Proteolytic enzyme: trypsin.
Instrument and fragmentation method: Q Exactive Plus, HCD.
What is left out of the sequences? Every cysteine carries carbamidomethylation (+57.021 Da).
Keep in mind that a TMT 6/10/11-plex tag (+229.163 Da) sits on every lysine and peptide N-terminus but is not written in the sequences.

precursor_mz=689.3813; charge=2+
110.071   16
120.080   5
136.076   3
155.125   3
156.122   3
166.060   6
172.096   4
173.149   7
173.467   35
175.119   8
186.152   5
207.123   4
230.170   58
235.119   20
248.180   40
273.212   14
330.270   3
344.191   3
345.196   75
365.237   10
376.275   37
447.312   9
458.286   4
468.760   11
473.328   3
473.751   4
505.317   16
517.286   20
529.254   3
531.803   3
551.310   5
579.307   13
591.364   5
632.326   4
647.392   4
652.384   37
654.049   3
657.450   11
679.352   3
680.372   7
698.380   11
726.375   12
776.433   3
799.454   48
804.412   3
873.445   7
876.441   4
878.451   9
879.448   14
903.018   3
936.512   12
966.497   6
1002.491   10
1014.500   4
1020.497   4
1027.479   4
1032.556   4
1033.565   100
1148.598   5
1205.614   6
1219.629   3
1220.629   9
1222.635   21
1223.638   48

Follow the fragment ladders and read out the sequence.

A precursor at m/z 689.3813 with charge 2+ means a neutral mass of 1376.748 Da.

y-ion ladder, read starting at the C-terminus, from H2O plus a proton (19.018):
y1 376.275: +357.257 = K(+229.16)
y2 505.317: +129.042 = E
y3 652.384: +147.067 = F
y4 799.454: +147.070 = F
y5 936.512: +137.058 = H
y6 1033.565: +97.053 = P
Spacing between the final y ion and MH+: 344.19 = D with the terminal +229.16

b ladder, read from the N-terminal end, beginning with a proton (1.007):
b1 345.196: +344.189 = D with the terminal +229.16
b3 579.307: +234.111 = a mass that would fit A + Y, or F + S, or H + P
b4 726.375: +147.068 = F
b5 873.445: +147.070 = F
b6 1002.491: +129.046 = E
From the final b ion to the full peptide (MH+, water subtracted): 357.25 = K(+229.16)

The spectrum is assigned to DPHFFEK, calculated mass 1376.749 Da.

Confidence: firm
Identified fragments:
110.07	imm(H)
120.08	imm(F)
207.12	internal PH-CO
230.17	intact tag
235.12	internal PH
345.20	b1+
376.28	y1+
468.76	y5++
505.32	y2+
517.29	y6++
529.25	internal PHFF
551.31	a3+
579.31	b3+
652.38	y3+
680.37	prec-H2O++
698.38	a4+
726.38	b4+
799.45	y4+
873.45	b5+
936.51	y5+
1002.49	b6+
1033.57	y6+